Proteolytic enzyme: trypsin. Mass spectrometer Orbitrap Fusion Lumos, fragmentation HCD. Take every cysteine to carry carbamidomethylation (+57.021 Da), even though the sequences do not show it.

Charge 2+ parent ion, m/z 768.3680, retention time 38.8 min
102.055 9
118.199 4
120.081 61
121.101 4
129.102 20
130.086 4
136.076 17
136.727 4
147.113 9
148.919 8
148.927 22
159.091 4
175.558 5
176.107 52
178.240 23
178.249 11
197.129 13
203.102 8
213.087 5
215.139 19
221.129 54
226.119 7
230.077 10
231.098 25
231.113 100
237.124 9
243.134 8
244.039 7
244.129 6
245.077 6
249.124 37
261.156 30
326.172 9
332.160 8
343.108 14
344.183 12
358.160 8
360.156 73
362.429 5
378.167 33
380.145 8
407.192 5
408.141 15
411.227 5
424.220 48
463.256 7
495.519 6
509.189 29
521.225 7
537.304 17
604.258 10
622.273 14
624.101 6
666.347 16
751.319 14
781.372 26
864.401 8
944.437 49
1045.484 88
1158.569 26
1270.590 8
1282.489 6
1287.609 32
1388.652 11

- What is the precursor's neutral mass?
  The neutral mass is 1534.721 Da, from (m/z − 1.00728) × 2.

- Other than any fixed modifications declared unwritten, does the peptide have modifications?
  None to report.

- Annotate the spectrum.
  147.113 y1 +K, 261.156 y2 +N, 424.220 y3 +Y, 537.304 y4 +I, 666.347 y5 +E, 781.372 y6 +D, 944.437 y7 +Y, 1045.484 y8 +T, 1158.569 y9 +I, 1287.609 y10 +E, 1388.652 y11 +T, 249.124 b2 +FT, 378.167 b3 +E, 129.102 y1-18, 130.086 y1-17, 244.129 y2-17, 407.192 y3-17, 1270.590 y10-17, 231.113 b2-18, 360.156 b3-18, 221.129 a2, 197.129 internal IT-18, 203.102 internal TE-28, 213.087 internal TE-18, 215.139 internal IT, 231.098 internal TE, 243.134 internal EI, 245.077 internal DE, 326.172 internal TEI-18, 344.183 internal TEI, 358.160 internal DEI, 380.145 internal TYD, 408.141 internal YDE, 509.189 internal TYDE, 521.225 internal YDEI, 102.055 E immonium, 120.081 F immonium, 136.076 Y immonium

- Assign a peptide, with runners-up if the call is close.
  FTEITYDEIYNK (prob. 99%)

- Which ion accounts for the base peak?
  The identity of the m/z 231.113 peak is b2-18: the first 2 residues (FT), charge 1+ after loss of water.

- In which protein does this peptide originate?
  Uridylate kinase (pyrH, A0A2D3LJI7), residues 179 to 190.

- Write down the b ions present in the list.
  b2 and b3.

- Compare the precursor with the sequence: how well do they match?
  The theoretical value, m/z 768.3668, yields a relative error of +1.5 ppm.